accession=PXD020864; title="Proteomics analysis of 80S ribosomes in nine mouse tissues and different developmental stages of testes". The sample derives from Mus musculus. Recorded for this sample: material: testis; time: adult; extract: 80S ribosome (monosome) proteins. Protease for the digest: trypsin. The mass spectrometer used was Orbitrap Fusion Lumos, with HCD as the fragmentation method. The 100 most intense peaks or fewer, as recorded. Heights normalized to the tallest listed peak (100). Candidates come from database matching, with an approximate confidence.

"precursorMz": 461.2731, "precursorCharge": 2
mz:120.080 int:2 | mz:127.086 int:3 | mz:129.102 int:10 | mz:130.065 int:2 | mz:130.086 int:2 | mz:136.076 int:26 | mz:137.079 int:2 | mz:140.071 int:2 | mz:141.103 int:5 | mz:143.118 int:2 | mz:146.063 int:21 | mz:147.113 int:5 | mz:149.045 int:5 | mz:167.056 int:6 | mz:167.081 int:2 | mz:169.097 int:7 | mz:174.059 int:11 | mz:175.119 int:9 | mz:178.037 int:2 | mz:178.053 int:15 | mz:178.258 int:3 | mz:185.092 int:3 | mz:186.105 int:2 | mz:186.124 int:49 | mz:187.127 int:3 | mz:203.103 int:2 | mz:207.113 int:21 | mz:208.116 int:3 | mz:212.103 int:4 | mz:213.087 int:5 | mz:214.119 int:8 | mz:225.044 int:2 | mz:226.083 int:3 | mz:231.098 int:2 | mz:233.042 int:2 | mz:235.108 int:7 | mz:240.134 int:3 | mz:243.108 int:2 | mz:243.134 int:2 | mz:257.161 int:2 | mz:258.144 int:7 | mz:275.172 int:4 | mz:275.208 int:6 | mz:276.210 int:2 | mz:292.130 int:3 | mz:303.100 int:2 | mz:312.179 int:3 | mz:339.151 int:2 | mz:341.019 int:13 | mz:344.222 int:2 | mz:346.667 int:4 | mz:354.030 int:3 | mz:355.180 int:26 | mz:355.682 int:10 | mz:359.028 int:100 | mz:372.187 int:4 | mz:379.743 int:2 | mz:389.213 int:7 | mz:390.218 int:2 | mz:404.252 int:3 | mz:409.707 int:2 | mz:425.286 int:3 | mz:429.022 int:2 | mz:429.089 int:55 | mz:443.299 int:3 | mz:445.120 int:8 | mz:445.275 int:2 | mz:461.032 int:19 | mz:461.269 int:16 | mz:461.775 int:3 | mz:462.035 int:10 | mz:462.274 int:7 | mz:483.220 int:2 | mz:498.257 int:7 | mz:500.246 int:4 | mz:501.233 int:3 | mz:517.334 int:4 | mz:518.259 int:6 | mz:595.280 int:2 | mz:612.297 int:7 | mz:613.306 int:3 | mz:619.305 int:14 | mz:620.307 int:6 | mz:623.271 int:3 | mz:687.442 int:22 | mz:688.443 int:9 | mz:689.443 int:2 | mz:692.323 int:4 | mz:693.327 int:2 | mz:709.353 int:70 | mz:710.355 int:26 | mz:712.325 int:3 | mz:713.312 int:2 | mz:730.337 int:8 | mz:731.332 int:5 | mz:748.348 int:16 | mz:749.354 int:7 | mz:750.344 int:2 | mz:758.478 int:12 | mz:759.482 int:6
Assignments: 129.102 y1-H2O, 130.086 y1-NH3, 136.076 immonium Y, 137.079 immonium Y 13C, 147.113 y1, 207.113 a2, 208.116 a2 13C, 235.108 b2, 275.208 y2, 276.210 y2 13C, 292.130 b3, 344.222 y6++, 379.743 y7++, 404.252 y3, 517.334 y4, 687.442 y6, 688.443 y6 13C, 689.443 y6 13C2, 758.478 y7, 759.482 y7 13C
Assignment: YAGLLEKK (confident)
PTMs: none; Formula: C43H72N10O12; Mass error: -1.6 ppm; Explained intensity: 17%; Stretches of unproven order: none